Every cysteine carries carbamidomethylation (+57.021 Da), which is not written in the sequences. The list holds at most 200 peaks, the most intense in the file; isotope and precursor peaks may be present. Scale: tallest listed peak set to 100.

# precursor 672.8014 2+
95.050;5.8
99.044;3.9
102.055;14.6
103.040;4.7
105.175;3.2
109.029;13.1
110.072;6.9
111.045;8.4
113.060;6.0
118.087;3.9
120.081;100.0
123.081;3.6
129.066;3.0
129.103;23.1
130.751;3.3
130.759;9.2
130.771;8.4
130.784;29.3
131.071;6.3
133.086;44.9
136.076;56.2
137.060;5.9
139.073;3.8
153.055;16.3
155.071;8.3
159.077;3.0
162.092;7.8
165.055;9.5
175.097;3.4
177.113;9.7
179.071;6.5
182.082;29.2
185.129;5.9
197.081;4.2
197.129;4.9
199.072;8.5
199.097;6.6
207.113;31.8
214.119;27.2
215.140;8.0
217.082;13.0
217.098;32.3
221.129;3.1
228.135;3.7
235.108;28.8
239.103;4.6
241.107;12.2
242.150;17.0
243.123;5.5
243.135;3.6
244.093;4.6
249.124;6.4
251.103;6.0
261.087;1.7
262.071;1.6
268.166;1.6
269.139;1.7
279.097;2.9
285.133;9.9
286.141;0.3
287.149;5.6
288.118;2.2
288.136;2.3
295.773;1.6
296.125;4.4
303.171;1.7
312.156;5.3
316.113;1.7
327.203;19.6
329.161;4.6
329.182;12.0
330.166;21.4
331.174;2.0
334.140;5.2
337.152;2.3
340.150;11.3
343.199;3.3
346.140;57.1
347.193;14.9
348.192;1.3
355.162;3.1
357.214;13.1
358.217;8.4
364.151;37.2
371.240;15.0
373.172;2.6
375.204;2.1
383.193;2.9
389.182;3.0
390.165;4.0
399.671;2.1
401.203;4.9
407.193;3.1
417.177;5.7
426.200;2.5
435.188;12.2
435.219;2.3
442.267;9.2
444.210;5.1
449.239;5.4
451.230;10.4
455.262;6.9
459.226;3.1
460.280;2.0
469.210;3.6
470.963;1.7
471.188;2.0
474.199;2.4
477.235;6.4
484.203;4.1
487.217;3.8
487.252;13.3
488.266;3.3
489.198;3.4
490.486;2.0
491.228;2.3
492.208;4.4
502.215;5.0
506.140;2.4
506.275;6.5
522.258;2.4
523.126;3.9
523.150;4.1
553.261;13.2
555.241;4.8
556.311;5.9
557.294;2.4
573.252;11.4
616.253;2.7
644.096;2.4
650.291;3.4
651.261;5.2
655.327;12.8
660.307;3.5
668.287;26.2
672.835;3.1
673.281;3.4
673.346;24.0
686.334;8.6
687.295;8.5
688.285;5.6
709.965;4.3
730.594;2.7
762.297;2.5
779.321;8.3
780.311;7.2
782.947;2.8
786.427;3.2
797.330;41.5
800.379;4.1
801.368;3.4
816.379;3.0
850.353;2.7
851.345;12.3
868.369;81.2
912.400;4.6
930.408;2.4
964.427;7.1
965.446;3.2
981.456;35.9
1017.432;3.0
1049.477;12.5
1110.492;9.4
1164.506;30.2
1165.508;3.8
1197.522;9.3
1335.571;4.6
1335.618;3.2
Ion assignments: immonium F 120.081, y7 868.369, b3-H2O 346.140, immonium Y 136.076, y6 797.330, b3 364.151, y8 981.456, b2-H2O 217.098, a2 207.113, y1 182.082, b2 235.108, y5 668.287, internal-SEL 330.166, immonium E 102.055, y4 553.261, internal-SE 217.082, b9 1049.477, y7-NH3 851.345, b10-H2O 2+ 573.252, y9 1110.492, y10 1197.522, internal-SE-H2O 199.072, y6-H2O 779.321, internal-EL-CO 215.140, y6-NH3 780.311, y8-NH3 964.427, b4 477.235, internal-LA 185.129, a4 449.239, internal-SEL-H2O 312.156, y5-NH3 651.261, internal-AEDK 444.210, internal-EDKE 502.215, internal-SELA 401.203, internal-EN 244.093, y2 296.125, y6-H2O 2+ 390.165, internal-DKEN 487.217, internal-EL 243.135, internal-EDK-H2O 355.162, b4-H2O 459.226, y2-NH3 279.097, y7-H2O 850.353, internal-EDK 373.172, y8 2+ 491.228, internal-AED 316.113
Best match: FSELAEDKENY
Posterior probability: 99%
Calculated monoisotopic mass: 1343.5881 Da
Precursor mass error: +0.1 ppm
Cleavages seen: 9 of 10
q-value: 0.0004
Protein match: Heat shock protein HSP 90-beta (HSP90AB1, P08238)
Order taken from the database: K8-E9

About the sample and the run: Sample organism: Homo sapiens. Recorded for this sample: strain: Fibro-iPSC; material: cells; treatment: interferon gamma; dose: 40 ng/mL; time: 72 hours; extract: MHC class I immunoprecipitation (W6/32). No enzymatic digestion preceded the measurement of these peptides. Which instrument? Q Exactive HF.